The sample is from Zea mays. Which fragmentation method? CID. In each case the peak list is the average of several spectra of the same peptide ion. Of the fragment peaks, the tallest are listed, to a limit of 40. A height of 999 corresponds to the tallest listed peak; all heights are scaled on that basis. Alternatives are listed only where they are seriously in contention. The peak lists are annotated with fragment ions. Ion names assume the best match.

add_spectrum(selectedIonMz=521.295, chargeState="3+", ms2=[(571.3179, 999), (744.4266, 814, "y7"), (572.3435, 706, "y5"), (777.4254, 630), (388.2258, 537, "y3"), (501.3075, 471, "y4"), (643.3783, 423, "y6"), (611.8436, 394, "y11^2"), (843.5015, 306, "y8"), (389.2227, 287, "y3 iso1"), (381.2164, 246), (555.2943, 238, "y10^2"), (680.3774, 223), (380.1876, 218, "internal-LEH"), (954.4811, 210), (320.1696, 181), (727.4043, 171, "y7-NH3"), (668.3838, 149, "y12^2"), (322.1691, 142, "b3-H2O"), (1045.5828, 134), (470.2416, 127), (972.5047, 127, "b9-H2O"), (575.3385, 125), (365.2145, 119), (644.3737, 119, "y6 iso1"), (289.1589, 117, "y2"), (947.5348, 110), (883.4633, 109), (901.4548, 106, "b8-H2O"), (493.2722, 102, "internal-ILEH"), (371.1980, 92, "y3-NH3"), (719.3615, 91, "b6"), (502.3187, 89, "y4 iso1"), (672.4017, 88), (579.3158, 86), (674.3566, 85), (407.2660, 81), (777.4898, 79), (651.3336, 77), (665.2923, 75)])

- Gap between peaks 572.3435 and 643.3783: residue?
  Gap 71.0348: alanine (A), residue mass 71.0371.

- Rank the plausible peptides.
  EPILEHVTAALVNR
Reliability: 0.99

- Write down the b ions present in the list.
  b6.

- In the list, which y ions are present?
  y2, y3, y4, y5, y6, y7, y8, y10, y11 and y12.

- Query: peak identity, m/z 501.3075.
  The peak at m/z 501.3075 is the ion y4, which here means the last 4 residues (LVNR), charge 1+.